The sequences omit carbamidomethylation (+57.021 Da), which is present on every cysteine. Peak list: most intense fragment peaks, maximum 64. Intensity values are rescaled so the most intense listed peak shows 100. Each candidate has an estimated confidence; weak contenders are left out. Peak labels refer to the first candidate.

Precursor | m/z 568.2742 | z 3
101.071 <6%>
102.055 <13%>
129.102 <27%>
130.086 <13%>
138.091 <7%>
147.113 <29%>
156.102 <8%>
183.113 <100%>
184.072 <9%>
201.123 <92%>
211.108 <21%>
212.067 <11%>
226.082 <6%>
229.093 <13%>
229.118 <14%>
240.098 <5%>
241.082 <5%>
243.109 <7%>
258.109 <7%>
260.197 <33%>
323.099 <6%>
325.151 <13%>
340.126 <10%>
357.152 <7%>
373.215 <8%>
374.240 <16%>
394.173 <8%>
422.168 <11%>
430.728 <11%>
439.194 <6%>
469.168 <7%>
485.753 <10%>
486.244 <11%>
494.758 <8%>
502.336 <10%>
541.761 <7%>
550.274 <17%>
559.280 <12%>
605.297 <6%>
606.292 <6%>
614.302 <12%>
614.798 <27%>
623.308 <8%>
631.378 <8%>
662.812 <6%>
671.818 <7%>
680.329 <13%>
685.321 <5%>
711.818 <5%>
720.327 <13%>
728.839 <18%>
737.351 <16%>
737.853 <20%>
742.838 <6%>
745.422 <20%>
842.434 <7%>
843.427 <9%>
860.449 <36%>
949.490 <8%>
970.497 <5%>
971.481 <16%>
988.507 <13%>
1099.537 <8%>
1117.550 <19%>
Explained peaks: no ion series assigned
Assignment: not identified

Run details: The specimen is from Borreliella burgdorferi. Sample details: run type: fraction series; strain: B31-5A4; extract: total proteome, high pH reversed-phase fractionation; fraction: fraction 4.